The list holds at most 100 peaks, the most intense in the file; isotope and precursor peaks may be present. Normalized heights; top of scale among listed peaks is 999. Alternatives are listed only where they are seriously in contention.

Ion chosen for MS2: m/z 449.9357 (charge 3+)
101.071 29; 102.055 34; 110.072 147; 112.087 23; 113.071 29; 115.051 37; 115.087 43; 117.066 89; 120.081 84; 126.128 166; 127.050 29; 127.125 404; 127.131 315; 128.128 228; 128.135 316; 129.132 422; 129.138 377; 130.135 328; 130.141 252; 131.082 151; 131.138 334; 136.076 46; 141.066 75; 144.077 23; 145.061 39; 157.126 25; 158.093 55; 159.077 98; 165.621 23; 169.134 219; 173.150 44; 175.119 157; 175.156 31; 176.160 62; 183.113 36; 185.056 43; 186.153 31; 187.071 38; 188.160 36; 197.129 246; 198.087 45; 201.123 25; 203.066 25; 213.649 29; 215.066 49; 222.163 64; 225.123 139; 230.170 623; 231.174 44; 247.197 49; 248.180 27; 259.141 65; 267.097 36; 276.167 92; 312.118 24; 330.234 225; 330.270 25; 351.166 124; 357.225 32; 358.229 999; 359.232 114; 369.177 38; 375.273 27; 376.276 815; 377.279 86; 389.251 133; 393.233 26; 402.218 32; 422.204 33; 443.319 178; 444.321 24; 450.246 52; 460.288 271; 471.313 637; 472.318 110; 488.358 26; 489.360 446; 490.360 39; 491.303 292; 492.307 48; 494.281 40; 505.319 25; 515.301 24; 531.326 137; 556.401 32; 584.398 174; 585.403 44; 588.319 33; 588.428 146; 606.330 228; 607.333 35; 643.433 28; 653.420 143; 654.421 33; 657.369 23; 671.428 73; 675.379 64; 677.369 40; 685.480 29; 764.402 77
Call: (tmt)-QILSADDK(tmt) (99%)
Modified residues: a TMT 6/10/11-plex tag on the N-terminus and a TMT 6/10/11-plex tag on K8
Molecular formula: C53[13C]8H104N12[15N]2O19
Theoretical neutral mass: 1346.7811 Da
Mass error: +3.1 ppm
Explained intensity: 68%
Cleavages seen: 7 of 7
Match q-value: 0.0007
Protein: Serine-threonine kinase receptor-associated protein (Strap, Q9Z1Z2)
Residues: 157-164
Organism: Mus musculus
Measured neutral mass: 1346.785 Da
Order not shown by the fragments: none
Peak annotations: y1 376.276 | y2 491.303 | y3 606.330 | y4 677.369 | y5 764.402 | b1 358.229 | b2 471.313 | b3 584.398 | b4 671.428 | y3-H2O 588.319 | b4-H2O 653.420 | a1 330.234 | a2 443.319 | a3 556.401 | a4 643.433 | internal-SA-CO 131.082 | internal-SA-H2O 141.066 | internal-SA 159.077 | internal-LS-H2O 183.113 | internal-AD 187.071 | internal-LS 201.123 | Imm-Q 101.071 | tag ion 230.170 | reporter 126.128 | reporter 127.125 | reporter 127.131 | reporter 128.128 | reporter 128.135 | reporter 129.132 | reporter 129.138 | reporter 130.135 | reporter 130.141 | reporter 131.138 | tag ion isotope 231.174 | b1 isotope 359.232 | y1 isotope 377.279 | a2 isotope 444.321 | b2 isotope 472.318 | y2 isotope 492.307 | b3 isotope 585.403 | y3 isotope 607.333 | b4-H2O isotope 654.421

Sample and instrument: The sample comes from Mus musculus. Conditions of this sample: material: skeletal muscle. Protease used: trypsin. The measurements were made on Q Exactive HF.